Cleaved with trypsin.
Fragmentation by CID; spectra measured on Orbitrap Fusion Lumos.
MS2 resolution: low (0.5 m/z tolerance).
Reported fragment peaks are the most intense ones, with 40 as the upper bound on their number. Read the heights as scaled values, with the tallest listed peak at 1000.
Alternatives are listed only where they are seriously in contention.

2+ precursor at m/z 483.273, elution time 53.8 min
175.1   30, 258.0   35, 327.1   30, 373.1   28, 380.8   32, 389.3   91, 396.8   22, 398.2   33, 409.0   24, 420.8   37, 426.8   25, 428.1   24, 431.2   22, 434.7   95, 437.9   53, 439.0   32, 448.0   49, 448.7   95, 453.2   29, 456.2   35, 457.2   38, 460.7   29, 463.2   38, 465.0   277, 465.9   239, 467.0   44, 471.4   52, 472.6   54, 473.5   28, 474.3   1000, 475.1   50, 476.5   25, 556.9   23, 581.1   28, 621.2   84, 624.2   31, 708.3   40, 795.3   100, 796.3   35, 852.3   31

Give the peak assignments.
y1	175.1
y3	373.1
y5	621.2
y6	708.3
y7	795.3
y7^2	398.2
y8	852.3
y8^2	426.8
b3	258.0
y4-18	456.2
y4-17	457.2
y7-18^2	389.3
b4-18	327.1
y7 M+1	796.3

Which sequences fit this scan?
LGSSFTVVR
How sure: 99%
Also possible: n/a

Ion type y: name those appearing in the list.
y1, y3, y5, y6, y7 and y8.